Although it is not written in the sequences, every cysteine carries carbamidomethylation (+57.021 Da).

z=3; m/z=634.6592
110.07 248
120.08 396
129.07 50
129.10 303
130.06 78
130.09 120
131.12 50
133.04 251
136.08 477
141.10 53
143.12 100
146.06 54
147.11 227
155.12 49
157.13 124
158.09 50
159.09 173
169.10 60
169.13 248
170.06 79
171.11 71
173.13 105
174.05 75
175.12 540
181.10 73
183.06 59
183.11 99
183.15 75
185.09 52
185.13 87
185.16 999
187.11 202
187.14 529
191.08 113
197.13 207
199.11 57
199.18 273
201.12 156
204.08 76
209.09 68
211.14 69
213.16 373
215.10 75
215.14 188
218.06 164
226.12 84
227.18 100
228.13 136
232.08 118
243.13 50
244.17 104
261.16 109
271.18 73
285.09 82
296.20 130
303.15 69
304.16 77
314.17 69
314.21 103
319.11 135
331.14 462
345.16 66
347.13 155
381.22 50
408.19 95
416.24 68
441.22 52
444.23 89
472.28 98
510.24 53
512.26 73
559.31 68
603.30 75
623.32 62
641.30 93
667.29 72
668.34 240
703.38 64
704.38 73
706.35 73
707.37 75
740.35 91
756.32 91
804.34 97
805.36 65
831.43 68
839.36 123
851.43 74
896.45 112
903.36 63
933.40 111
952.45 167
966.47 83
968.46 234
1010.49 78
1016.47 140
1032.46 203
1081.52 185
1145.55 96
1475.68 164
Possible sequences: {"LVTLCGLIVEHCVM(ox)NK": "very strong"}
Modifications: oxidation on M14
Formula: C81H140N22O24S3
Calculated mass: 1900.9573 Da
Precursor error: -0.8 ppm
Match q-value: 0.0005
Observed mass: 1900.956 Da
Assignments: a2 at 185.16 | LCG internal at 331.14 | b2 at 213.16 | y1-H2O at 129.10 | imm(C(cam)) at 133.04 | imm(H) at 110.07 | y8-CH4SO at 968.46 | y1 at 147.11 | y8 at 1032.46 | y12 at 1475.68 | b3-H2O at 296.20 | y1-NH3 at 130.09 | y7 at 933.40 | y2 at 261.16 | b3 at 314.21 | y6 at 804.34 | y9 at 1145.55 | y3 at 408.19 | y6-CH4SO at 740.35 | LCGL internal at 444.23 | y5-CH4SO at 603.30 | y5 at 667.29

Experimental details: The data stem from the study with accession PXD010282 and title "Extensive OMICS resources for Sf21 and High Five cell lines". Organisms in this study: Spodoptera frugiperda and Trichoplusia ni. Experimental condition: strain: Sf21; material: cells; extract: tryptic peptides, high pH reversed-phase prefractionated; method: MaxQuant Andromeda peak list, HCD FTMS. The digest was prepared with trypsin. Processing: isotope clusters collapsed and converted to charge 1; other peaks left as measured.